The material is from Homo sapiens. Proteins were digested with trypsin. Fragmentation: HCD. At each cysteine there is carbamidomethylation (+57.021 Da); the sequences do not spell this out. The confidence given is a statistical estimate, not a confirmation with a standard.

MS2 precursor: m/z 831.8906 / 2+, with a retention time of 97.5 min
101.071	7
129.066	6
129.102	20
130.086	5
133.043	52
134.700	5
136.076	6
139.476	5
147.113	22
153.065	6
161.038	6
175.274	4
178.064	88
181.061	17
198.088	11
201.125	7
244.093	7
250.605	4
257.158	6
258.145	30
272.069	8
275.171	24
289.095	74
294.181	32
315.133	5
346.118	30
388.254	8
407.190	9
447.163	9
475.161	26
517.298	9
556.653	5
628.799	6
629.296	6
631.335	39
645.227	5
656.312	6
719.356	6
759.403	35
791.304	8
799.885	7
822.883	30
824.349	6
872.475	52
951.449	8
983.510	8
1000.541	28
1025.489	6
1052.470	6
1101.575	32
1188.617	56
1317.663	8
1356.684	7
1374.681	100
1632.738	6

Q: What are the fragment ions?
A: y1+ +K at 147.113 | y2+ +Q at 275.171 | y3+ +I at 388.254 | y4+ +E at 517.298 | y5+ +N at 631.335 | y6+ +Q at 759.403 | y7+ +L at 872.475 | y8+ +Q at 1000.541 | y9+ +T at 1101.575 | y10+ +S at 1188.617 | y11+ +E at 1317.663 | y12+ +G at 1374.681 | b2+ +CQ at 289.095 | b3+ +G at 346.118 | b4+ +E at 475.161 | b7+ +STQ at 791.304 | y1-H2O+ at 129.102 | y1-NH3+ at 130.086 | y2-H2O+ at 257.158 | y2-NH3+ at 258.145 | y8-NH3+ at 983.510 | y12-H2O+ at 1356.684 | b2-NH3+ at 272.069 | b6-H2O+ at 645.227 | a1+ at 133.043 | a4+ at 447.163 | prec-H2O++ at 822.883 | internal-NE at 244.093 | immonium Q at 101.071

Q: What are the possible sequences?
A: CQGESTQLQNEIQK (prob. 99%)

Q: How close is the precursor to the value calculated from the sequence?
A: The m/z calculates to 831.8912, so the error is -0.8 ppm.

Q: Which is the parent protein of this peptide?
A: Guanylate-binding protein 3 (GBP3, Q9H0R5), residues 563 to 576.

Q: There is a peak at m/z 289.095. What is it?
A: That's b2+ at m/z 289.095, in other words the first 2 residues (CQ), charge 1+.

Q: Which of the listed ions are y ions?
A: y1, y2, y3, y4, y5, y6, y7, y8, y9, y10, y11 and y12.